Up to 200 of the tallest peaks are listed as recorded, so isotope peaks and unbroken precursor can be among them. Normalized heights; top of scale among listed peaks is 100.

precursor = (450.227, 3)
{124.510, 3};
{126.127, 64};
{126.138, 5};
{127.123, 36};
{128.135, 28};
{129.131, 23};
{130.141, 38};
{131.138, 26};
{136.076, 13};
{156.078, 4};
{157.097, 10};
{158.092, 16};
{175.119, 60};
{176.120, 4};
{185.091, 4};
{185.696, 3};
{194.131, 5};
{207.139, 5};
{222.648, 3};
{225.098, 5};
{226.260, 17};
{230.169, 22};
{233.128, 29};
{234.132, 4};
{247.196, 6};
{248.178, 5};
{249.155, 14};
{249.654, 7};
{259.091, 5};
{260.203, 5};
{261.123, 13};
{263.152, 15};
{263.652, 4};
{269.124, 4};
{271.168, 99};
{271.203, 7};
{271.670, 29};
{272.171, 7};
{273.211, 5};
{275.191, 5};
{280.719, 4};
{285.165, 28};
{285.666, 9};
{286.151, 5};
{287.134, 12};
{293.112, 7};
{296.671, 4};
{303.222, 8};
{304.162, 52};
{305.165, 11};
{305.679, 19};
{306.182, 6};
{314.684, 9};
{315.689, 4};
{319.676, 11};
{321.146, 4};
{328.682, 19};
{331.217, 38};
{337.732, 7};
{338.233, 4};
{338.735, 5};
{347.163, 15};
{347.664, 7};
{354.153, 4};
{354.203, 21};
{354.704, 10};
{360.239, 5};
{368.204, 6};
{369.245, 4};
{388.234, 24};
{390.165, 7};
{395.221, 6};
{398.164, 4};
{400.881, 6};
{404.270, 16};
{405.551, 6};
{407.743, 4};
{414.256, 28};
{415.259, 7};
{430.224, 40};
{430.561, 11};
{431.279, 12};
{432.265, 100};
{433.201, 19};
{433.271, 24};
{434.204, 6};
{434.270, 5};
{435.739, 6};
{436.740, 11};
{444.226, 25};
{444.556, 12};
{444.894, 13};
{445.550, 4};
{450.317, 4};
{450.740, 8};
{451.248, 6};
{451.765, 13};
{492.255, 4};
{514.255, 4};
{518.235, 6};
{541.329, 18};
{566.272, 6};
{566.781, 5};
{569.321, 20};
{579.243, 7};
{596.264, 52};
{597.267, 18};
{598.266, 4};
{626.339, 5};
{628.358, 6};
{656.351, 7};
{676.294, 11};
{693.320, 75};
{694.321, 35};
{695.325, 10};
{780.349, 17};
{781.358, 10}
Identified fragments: 175.119 y1; 304.162 y2; 433.201 y3; 596.264 y4; 693.320 y5; 347.163 y5++; 780.349 y6; 331.217 b1; 432.265 b2; 569.321 b3; 285.165 b3++; 656.351 b4; 328.682 b4++; 158.092 y1-NH3; 286.151 y2-H2O; 287.134 y2-NH3; 579.243 y4-NH3; 676.294 y5-NH3; 414.256 b2-H2O; 319.676 b4-H2O++; 368.204 b5-H2O++; 514.255 b7-H2O++; 303.222 a1; 404.270 a2; 541.329 a3; 628.358 a4; 444.226 prec-H2O+++; 157.097 SP-CO internal; 185.091 SP internal; 225.098 HS internal; 233.128 PY-CO internal; 259.091 EE internal; 261.123 PY internal; 293.112 YE internal; 390.165 PYE internal; 136.076 Imm-Y; 230.169 intact tag; 126.127 tag reporter; 127.123 tag reporter; 128.135 tag reporter; 129.131 tag reporter; 130.141 tag reporter; 131.138 tag reporter; 176.120 y1 iso1; 234.132 PY-CO internal iso1; 285.666 b3++ iso1; 305.165 y2 iso1; 347.664 y5++ iso1; 415.259 b2-H2O iso1; 433.271 b2 iso1; 434.204 y3 iso1; 444.556 prec-H2O+++ iso1; 444.894 prec-H2O+++ iso2; 597.267 y4 iso1; 598.266 y4 iso2; 694.321 y5 iso1; 695.325 y5 iso2; 781.358 y6 iso1
Match: [TMT6plex]-TTHSPYEER - very strong
Theoretical neutral mass: 1347.6622 Da | Matched intensity: 68% | Protein match: Putative RNA-binding protein 15B (RBM15B, Q8NDT2) | Residues: 606-614 | Residues whose order the peaks leave open: none

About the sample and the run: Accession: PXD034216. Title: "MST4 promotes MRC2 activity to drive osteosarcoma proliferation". Sample: Homo sapiens. The proteins had been digested by trypsin. Mass spectrometer: Orbitrap Fusion. Fragmentation method: HCD.